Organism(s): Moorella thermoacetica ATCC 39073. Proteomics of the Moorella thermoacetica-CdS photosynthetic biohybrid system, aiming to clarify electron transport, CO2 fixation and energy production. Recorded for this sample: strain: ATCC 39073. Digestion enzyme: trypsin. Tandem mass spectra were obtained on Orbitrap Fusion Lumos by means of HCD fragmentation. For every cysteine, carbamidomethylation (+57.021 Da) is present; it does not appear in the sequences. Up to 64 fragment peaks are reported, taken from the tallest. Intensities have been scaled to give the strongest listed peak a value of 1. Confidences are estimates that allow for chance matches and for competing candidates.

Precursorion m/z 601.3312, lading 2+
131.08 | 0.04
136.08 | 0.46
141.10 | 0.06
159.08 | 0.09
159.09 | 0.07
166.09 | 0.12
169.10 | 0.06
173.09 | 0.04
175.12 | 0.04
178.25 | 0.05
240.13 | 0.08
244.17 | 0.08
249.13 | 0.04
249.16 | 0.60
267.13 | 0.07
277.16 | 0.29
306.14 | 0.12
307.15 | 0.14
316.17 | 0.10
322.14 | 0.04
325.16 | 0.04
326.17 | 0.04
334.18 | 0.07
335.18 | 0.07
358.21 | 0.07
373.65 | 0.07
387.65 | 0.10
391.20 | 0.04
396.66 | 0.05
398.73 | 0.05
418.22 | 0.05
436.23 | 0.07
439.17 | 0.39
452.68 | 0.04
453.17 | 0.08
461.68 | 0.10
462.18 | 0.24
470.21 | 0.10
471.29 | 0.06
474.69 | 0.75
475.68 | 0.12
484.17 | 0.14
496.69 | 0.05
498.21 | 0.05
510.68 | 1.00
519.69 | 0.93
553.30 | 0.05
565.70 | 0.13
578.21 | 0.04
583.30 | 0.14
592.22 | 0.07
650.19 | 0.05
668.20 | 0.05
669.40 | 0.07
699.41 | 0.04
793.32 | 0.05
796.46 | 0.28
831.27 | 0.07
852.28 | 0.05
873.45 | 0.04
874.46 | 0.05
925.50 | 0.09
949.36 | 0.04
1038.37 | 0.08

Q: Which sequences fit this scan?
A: LYEPDILNPK (90%)

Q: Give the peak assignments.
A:
m/z 136.08: imm Y
m/z 244.17: y2
m/z 249.16: a2
m/z 277.16: b2
m/z 326.17: int(PDI)
m/z 358.21: y3
m/z 398.73: y7^2
m/z 471.29: y4
m/z 553.30: int(PDILN)
m/z 699.41: y6
m/z 796.46: y7
m/z 925.50: y8

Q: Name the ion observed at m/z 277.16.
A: The identity of the m/z 277.16 peak is b2: the first 2 residues (LY), charge 1+.

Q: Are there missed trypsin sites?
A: Missed cleavages: none.

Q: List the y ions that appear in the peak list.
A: y2, y3, y4, y6, y7 and y8.

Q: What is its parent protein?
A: AAA ATPase (Moth_0291, Q2RLR4), residues 80 to 89.